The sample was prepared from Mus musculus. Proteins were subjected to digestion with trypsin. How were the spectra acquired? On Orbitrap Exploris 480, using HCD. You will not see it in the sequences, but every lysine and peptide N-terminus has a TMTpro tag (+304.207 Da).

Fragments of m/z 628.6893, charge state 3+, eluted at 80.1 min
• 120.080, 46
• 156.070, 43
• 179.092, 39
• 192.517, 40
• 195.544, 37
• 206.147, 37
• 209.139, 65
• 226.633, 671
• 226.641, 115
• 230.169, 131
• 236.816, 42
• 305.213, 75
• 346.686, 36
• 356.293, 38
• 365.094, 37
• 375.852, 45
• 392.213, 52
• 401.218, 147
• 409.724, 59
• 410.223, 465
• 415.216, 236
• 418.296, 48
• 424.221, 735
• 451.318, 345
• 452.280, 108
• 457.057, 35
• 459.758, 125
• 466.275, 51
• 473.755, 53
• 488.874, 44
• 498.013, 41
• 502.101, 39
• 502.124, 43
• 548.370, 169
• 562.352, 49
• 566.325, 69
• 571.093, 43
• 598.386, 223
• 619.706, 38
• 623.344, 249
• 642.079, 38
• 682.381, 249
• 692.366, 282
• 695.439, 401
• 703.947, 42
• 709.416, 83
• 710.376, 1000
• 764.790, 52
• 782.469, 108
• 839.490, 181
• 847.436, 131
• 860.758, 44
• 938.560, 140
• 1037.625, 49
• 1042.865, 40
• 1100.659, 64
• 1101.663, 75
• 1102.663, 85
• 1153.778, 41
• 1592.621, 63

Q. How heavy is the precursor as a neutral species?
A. Applying (m/z − 1.00728) × 3 yields 1883.046 Da.

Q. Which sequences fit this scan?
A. FNGSHVVGSPFK
Chance of being right: 99%

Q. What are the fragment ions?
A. 451.318 (y1), 598.386 (y2), 695.439 (y3), 782.469 (y4), 839.490 (y5), 938.560 (y6), 1037.625 (y7), 452.280 (b1), 566.325 (b2), 623.344 (b3), 710.376 (b4), 847.436 (b5), 424.221 (b5^2), 473.755 (b6^2), 692.366 (b4-H2O), 415.216 (b5-H2O^2), 682.381 (a4), 120.080 (F immonium), 305.213 (intact tag)